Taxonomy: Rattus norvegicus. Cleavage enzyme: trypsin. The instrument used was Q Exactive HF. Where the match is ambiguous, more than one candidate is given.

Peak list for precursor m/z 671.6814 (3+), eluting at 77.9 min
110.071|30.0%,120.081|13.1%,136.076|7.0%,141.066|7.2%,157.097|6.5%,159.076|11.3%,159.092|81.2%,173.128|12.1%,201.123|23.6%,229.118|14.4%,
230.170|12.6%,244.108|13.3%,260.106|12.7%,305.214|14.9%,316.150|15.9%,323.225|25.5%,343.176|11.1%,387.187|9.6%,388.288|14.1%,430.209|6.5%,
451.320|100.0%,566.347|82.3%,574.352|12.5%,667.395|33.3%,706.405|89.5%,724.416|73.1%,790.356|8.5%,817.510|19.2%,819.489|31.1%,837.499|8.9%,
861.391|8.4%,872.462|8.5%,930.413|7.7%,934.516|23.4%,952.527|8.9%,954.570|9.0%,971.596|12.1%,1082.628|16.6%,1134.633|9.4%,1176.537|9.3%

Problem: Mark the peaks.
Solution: int(AS-18) (141.066) | b2 (157.097) | int(AS) (159.076) | immonium W (159.092) | int(SL-28) (173.128) | int(SL) (201.123) | int(LD) (229.118) | int(GW) (244.108) | int(MQ) (260.106) | intact tag (305.214) | int(SLD) (316.150) | b3 (343.176) | int(ASLD) (387.187) | b4 (430.209) | y1 (451.320) | y2 (566.347) | y3 (667.395) | y4-18 (706.405) | y4 (724.416) | b7 (790.356) | y5-18 (819.489) | y5 (837.499) | b8 (861.391) | b9-18 (930.413) | y6-18 (934.516) | y6 (952.527) | y8-18 (1134.633) | b11 (1176.537)

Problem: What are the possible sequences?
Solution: VGWSTMQASLDLGTDK(tmtpro)
Posterior probability: 99%